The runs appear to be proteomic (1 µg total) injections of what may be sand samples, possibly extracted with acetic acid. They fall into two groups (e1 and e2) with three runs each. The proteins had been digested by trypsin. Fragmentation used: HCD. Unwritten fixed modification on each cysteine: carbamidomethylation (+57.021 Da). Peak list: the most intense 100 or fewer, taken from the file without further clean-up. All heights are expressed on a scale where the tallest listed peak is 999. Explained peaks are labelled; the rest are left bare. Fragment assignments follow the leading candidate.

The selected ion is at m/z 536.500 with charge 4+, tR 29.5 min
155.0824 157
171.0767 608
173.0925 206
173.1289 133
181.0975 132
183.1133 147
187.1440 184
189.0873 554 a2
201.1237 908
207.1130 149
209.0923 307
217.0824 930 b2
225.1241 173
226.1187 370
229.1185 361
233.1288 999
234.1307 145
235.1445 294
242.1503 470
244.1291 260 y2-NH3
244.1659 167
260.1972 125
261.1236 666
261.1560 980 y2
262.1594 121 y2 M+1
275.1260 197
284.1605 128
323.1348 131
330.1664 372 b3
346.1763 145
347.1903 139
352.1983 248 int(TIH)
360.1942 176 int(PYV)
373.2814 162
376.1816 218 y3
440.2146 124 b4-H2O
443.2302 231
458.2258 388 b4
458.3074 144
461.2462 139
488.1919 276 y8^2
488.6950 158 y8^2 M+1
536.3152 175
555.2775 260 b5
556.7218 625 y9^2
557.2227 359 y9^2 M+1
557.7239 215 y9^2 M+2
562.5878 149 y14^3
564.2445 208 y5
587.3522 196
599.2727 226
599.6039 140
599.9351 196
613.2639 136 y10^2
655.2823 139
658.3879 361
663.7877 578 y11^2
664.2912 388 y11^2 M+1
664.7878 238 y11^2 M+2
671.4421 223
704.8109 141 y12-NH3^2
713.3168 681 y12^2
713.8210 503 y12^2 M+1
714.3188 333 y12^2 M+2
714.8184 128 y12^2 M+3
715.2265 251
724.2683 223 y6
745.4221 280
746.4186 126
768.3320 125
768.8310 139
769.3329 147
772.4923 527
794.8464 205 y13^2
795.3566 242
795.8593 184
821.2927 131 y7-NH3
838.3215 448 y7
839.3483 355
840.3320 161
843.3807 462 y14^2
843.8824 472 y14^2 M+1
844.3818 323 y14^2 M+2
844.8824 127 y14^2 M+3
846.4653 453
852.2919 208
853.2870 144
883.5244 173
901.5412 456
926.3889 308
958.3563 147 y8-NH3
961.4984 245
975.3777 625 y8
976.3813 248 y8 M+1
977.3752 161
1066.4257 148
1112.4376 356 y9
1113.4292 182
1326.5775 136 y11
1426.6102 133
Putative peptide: TDIQPYVTIHHNCGMDNK [very strong]
Modifications: only the fixed ones
Formula: C90H139N27O30S2
Bond coverage: 14 of 17
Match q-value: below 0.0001
Residues the ladder does not order: T1-D2, G14-M15, N17-K18